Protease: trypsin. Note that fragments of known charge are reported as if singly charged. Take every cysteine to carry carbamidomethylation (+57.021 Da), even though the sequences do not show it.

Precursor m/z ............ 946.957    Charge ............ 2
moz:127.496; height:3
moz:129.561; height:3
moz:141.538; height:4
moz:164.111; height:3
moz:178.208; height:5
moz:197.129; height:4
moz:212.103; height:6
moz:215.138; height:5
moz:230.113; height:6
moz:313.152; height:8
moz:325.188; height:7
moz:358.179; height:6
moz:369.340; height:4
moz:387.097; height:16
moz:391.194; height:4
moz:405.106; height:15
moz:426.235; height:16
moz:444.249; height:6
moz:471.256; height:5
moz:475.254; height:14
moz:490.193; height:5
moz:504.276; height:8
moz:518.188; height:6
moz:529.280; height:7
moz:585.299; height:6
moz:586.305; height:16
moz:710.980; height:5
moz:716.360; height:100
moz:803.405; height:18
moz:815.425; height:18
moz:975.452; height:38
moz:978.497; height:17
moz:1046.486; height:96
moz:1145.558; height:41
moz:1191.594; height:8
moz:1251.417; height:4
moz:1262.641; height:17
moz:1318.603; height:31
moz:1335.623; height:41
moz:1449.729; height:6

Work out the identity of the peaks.
504.276 y4; 716.360 y6 +PD; 815.425 y7 +V; 978.497 y8 +Y; 1191.594 y10 +NV; 1262.641 y11 +A; 405.106 b3 +EDC; 518.188 b4 +L; 387.097 b3-H2O; 490.193 a4

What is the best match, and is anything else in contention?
{"EDCLIANVYVPDTQQK": "99%"}

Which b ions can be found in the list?
b3 and b4.

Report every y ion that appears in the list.
y4, y6, y7, y8, y10 and y11.

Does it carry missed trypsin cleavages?
No.

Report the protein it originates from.
Carboxylic ester hydrolase (LOC113492800, A0A7E5VDA2, Trichoplusia ni), residues 96 to 111.